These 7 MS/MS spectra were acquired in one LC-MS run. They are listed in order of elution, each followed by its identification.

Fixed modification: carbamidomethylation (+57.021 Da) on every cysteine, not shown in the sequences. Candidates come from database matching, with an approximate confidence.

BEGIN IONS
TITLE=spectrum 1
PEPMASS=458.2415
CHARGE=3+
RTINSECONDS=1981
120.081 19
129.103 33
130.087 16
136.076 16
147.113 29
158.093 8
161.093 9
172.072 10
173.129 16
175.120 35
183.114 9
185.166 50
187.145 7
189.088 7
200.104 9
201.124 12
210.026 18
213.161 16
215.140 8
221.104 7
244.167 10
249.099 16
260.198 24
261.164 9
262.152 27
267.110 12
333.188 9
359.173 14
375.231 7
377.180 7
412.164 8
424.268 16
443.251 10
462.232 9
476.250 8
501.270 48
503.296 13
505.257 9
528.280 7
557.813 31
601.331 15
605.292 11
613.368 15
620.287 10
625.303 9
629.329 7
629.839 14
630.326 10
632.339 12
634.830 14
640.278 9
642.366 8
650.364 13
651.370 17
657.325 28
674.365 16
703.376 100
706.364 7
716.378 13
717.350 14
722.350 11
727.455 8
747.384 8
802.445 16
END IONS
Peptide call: NGSLGNRPSAPFR
Confidence: confident
What each peak is:
y9²⁺	501.270
y1	175.120
y10²⁺	557.813
immonium F	120.081
y6	674.365
y11²⁺	601.331
y12²⁺	629.839
b2	172.072
y1-NH3	158.093
Likely also present: GRPLPEPYEASR, charge 3, m/z 457.91; its peaks: y2 262.152, y3 333.188, b4 424.268, y4 462.232, b6 650.364, y6 722.350

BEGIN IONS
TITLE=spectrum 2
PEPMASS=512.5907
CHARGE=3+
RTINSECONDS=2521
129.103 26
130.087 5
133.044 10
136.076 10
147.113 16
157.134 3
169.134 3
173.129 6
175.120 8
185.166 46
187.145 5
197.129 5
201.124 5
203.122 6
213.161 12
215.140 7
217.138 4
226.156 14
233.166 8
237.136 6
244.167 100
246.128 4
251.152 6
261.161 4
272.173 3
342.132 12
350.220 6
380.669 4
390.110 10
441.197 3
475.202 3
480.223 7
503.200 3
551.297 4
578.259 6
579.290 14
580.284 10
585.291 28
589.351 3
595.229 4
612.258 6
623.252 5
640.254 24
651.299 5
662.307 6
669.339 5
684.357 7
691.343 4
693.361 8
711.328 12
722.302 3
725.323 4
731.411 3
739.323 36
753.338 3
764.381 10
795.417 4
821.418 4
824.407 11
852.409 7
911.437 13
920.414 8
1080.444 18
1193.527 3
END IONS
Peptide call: VLCGGDIHVPEDPK
Confidence: fairly confident
What each peak is:
y2	244.167
a2	185.166
y5	585.291
y1-H2O	129.103
y1	147.113
y2-H2O	226.156
internal PED	342.132
b2	213.161
a8	824.407
b11-H2O²⁺	580.284
internal CGGD	390.110
immonium C(cam)	133.044
y6	684.357
b8	852.409
internal IHV	350.220
y12²⁺	662.307
y1-NH3	130.087
y7	821.418
internal VPED	441.197

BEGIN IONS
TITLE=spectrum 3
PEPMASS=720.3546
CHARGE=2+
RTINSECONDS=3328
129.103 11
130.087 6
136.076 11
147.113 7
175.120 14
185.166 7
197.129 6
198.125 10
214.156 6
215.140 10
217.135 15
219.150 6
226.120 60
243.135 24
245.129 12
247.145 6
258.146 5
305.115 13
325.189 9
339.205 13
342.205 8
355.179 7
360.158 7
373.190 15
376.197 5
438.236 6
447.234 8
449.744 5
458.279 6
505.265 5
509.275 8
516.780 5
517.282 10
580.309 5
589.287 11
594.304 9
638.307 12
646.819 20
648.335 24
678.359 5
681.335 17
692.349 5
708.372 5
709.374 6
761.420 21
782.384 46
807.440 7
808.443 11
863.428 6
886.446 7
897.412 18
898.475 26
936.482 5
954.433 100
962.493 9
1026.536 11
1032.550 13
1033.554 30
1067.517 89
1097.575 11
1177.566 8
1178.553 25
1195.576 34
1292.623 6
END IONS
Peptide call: FPQLGDTSFANSR
Confidence: confident
What each peak is:
y9	954.433
y10	1067.517
internal PQ	226.120
y7	782.384
y11	1195.576
b11	1178.553
y12²⁺	646.819
y8	897.412
y6	681.335
a2	217.135
b3	373.190
y1	175.120
internal PQL	339.205
b2	245.129
y12-NH3²⁺	638.307
y11-H2O²⁺	589.287
internal PQ-CO	198.125
y5	594.304
y4	447.234
y11-H2O	1177.566
b3-H2O	355.179
y12	1292.623
y3	376.197

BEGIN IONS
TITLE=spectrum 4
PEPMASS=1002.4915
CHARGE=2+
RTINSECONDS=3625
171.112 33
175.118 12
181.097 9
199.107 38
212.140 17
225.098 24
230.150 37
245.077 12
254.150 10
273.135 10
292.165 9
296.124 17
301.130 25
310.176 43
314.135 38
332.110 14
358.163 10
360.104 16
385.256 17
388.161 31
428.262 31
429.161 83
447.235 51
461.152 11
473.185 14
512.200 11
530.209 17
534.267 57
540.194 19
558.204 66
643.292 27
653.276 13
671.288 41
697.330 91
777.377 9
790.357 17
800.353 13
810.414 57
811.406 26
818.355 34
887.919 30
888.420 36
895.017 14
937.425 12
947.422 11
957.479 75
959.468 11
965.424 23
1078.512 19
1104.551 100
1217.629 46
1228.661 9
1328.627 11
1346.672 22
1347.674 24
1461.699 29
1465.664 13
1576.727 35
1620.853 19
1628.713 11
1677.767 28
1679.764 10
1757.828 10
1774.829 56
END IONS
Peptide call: TKPTDDELFFIYSHYK
Confidence: confident
What each peak is:
y8	1104.551
y5	697.330
internal PTDD	429.161
y7	957.479
internal PTDDE	558.204
y4	534.267
y6	810.414
y14	1774.829
y3	447.235
y9	1217.629
y2	310.176
internal PTDDEL	671.288
internal PT	199.107
internal PTD	314.135
b2	230.150
y14²⁺ iso1	888.420
y12	1576.727
internal PT-CO	171.112
internal YSH	388.161
y14²⁺	887.919
y11	1461.699
y13	1677.767
internal HY	301.130
internal SH	225.098
y10 iso1	1347.674
y10	1346.672
internal PTD-H2O	296.124
b2-H2O	212.140
internal DDE	360.104
internal DDEL	473.185
internal TDD	332.110
internal DE	245.077
internal TDDE	461.152
internal DEL	358.163
internal HY-CO	273.135
y2-H2O	292.165
internal PT-H2O	181.097

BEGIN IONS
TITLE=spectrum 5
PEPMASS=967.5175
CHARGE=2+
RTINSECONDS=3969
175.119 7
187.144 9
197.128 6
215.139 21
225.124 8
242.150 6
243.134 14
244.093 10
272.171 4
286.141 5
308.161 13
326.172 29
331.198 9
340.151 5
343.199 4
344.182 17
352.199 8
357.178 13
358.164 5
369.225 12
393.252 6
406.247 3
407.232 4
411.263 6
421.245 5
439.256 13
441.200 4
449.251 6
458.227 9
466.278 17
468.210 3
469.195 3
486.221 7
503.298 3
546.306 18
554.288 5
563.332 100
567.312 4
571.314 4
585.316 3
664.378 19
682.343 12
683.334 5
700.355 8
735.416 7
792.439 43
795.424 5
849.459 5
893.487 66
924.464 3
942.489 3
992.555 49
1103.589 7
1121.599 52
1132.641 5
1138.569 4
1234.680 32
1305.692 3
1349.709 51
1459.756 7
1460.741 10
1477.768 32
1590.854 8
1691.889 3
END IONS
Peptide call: ELTLQDLEVTGATPPPPR
Confidence: confident
What each peak is:
y5	563.332
y9	893.487
y11	1121.599
y13	1349.709
y10	992.555
y8	792.439
y12	1234.680
y14	1477.768
b3-H2O	326.172
a2	215.139
y6	664.378
y5-NH3	546.306
b3	344.182
y4	466.278
b2	243.134
internal LQD	357.178
b4-H2O	439.256
y3	369.225
b6-H2O	682.343
internal QD	244.093
y14-NH3	1460.741
internal TLQD	458.227
b6	700.355
y15	1590.854
y3-NH3	352.199
b2-H2O	225.124
y14-H2O	1459.756
y11-H2O	1103.589
y7	735.416
y1	175.119
internal QDLE	486.221
internal LQ	242.150
y4-NH3	449.251
internal DLE	358.164
b7-H2O	795.424
internal DLE-H2O	340.151
internal TLQ	343.199
b5-H2O	567.312
y2	272.171
y16	1691.889
b8-H2O	924.464
b8	942.489

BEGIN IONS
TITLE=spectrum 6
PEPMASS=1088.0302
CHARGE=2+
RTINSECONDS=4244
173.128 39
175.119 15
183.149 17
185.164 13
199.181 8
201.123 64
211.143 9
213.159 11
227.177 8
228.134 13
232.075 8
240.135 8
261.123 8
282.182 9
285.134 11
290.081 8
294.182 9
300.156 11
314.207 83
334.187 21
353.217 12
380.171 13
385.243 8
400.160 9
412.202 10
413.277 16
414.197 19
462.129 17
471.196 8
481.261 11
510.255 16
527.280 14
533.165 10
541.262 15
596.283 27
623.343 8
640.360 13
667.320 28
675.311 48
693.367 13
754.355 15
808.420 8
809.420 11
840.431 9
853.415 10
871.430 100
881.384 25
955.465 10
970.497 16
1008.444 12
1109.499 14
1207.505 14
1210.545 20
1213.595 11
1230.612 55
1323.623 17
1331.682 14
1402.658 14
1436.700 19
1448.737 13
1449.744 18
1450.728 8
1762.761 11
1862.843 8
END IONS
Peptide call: SIIVACEGDPYVPVHFDASV
Confidence: fairly confident
What each peak is:
y8	871.430
b3	314.207
b2	201.123
y11	1230.612
y6	675.311
a2	173.128
internal PVHFDA	667.320
internal PVHFD	596.283
internal PVH	334.187
internal CEGD	462.129
y9	970.497
b4	413.277
y13	1402.658
internal IV-CO	185.164
internal PYVPVH	693.367
y16	1762.761
internal HF	285.134
internal IV	213.159
y8-H2O	853.415
internal HFD	400.160
internal HFDA	471.196
internal CE	290.081
internal PY	261.123
internal II	227.177
internal II-CO	199.181
internal AC	232.075

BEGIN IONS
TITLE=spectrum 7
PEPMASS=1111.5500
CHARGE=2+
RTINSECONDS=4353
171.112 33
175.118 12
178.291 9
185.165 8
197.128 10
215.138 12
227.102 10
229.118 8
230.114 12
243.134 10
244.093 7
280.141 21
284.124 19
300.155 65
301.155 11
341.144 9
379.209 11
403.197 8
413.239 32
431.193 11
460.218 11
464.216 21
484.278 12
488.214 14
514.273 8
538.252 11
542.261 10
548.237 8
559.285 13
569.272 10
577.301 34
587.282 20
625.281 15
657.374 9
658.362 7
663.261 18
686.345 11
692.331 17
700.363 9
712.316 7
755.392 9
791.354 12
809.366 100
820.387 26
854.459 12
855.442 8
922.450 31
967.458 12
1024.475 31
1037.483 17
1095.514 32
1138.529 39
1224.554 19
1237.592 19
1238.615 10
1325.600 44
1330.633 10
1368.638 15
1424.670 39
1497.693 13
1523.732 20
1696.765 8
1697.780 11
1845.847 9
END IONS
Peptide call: AVEILAQEMVTDLPSSFEDK
Confidence: confident
What each peak is:
y7	809.366
b3	300.155
y10	1138.529
b2	171.112
b4	413.239
y8	922.450
y11	1237.592
internal PSSFED	663.261
y9	1037.483
y5	625.281
y12	1368.638
internal QEMV	488.214
y13	1497.693
y7-H2O	791.354
b8	854.459
y4	538.252
y15 iso1	1697.780
internal PSSFE	548.237
y15	1696.765
y6	712.316

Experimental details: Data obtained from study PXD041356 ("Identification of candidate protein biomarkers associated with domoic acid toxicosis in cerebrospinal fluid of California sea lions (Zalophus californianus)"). The biological source of the sample is Zalophus californianus. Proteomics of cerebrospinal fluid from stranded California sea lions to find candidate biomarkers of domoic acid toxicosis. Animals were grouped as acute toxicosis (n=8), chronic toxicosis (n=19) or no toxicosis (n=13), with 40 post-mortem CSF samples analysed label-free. Sample details: material: cerebrospinal fluid; setting: stranded animals in rehabilitation, collected post-mortem. Cleaved with trypsin. Spectra from Orbitrap Fusion Lumos.